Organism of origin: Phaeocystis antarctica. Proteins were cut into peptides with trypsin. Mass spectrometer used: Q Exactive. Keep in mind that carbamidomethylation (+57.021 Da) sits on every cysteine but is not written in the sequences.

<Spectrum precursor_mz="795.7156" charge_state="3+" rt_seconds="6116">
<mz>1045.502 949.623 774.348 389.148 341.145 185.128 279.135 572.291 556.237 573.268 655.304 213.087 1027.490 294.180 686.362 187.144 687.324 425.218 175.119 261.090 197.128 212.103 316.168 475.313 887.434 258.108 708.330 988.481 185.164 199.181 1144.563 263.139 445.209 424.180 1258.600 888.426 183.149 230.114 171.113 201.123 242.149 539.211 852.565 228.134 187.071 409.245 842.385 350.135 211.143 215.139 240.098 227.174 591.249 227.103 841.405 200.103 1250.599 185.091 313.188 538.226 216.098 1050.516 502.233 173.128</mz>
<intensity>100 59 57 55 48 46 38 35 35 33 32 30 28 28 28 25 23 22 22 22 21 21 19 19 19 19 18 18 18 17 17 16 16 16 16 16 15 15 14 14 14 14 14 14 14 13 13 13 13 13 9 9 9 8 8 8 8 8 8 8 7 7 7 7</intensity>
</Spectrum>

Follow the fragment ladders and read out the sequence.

The precursor sits at m/z 795.7156 with charge 3+, so the neutral mass is 2384.125 Da.

In the y series, reading runs from the C-terminus and begins at water plus a proton (19.018):
y2 294.180: +275.162 = a gap that fits F + K (order open)
y3 425.218: +131.038 = M
y4 572.291: +147.073 = F
y5 687.324: +115.033 = D
y6 774.348: +87.024 = S
y7 887.434: +113.086 = L/I
y8 988.481: +101.047 = T
y9 1045.502: +57.021 = G
y10 1144.563: +99.061 = V
y11 1258.600: +114.037 = N
From the final y ion to the whole peptide (MH+): 1126.53 = a gap (residues unknown)

For the b series, read from the N-terminus and start from a proton (1.007):
b2 185.128: +184.121 = a gap that fits A + L/I (order open)
b3 316.168: +131.040 = M
b4 445.209: +129.041 = E
b5 573.268: +128.059 = Q
b6 686.362: +113.094 = L/I

Joining the ladders at b 686.362 and y 1258.600: 441.18 = a gap (residues unknown)

Partial sequence: {184.121}MEQL{441.18}NVGTLSDFM{275.162}. Any L could be I.

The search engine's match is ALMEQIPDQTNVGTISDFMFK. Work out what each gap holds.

The gap of 184.121 is AL, calculated 184.121.
The gap of 441.18 is PDQT, calculated 441.186.
The gap of 275.162 is FK, calculated 275.163.
The whole peptide comes to 2384.139 Da, against 2384.125 measured.

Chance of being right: 90%
Assigned peaks: IS-CO internal at 173.128 | IP-CO internal at 183.149 | PD-CO internal at 185.091 | b2 at 185.128 | TI-CO internal at 187.144 | TI-H2O internal at 197.128 | IS internal at 201.123 | IP internal at 211.143 | QT-H2O internal at 212.103 | PD internal at 213.087 | TI internal at 215.139 | TN internal at 216.098 | QT internal at 230.114 | EQ-H2O internal at 240.098 | QI internal at 242.149 | EQ internal at 258.108 | ME internal at 261.090 | y2 at 294.180 | b3 at 316.168 | PDQ internal at 341.145 | SDF internal at 350.135 | MEQ internal at 389.148 | y3 at 425.218 | b4 at 445.209 | LMEQ internal at 502.233 | b5-NH3 at 556.237 | y4 at 572.291 | b5 at 573.268 | PDQTNV internal at 655.304 | b6 at 686.362 | y5 at 687.324 | y6 at 774.348 | y15-H2O++ at 841.405 | y7 at 887.434 | y8 at 988.481 | y9-H2O at 1027.490 | y9 at 1045.502 | y10 at 1144.563 | y11 at 1258.600